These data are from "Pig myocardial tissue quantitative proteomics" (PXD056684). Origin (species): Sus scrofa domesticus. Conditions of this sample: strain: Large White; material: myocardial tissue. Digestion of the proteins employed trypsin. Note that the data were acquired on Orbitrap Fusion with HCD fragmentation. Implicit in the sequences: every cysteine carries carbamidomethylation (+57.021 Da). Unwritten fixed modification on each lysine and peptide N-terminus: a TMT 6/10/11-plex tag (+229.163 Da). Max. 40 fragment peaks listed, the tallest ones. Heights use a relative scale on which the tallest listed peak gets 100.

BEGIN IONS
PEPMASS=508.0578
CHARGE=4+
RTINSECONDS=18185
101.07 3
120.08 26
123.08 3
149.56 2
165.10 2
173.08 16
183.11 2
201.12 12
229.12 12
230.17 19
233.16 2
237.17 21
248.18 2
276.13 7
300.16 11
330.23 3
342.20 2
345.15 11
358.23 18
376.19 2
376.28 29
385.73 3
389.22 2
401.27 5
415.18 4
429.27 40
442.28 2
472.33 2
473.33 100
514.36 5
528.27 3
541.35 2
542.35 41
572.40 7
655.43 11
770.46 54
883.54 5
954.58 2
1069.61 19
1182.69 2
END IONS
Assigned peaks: {"y1 +K": 376.28, "y2 +P": 473.33, "y2(2+)": 237.17, "y3 +V": 572.40, "b1 +Q": 358.23, "b2 +A": 429.27, "b3 +L": 542.35, "b4 +L": 655.43, "b5 +D": 770.46, "b6 +L": 883.54, "b7 +A": 954.58, "b8 +D": 1069.61, "b9 +L": 1182.69, "a1": 330.23, "a2": 401.27, "a3": 514.36, "internal-LD-CO": 201.12, "internal-LD": 229.12, "internal-FQ": 276.13, "internal-DLA": 300.16, "internal-LLD": 342.20, "internal-DLF": 376.19, "internal-LFQ": 389.22, "internal-DLAD": 415.18, "immonium Q": 101.07, "immonium F": 120.08, "tag ion": 230.17}
Putative IDs:
1. QALLDLADLFQVPK 0.99
Precursor error: -0.2 ppm; Share of listed intensity explained: 90%; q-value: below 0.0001; Precursor neutral mass: 2028.202 Da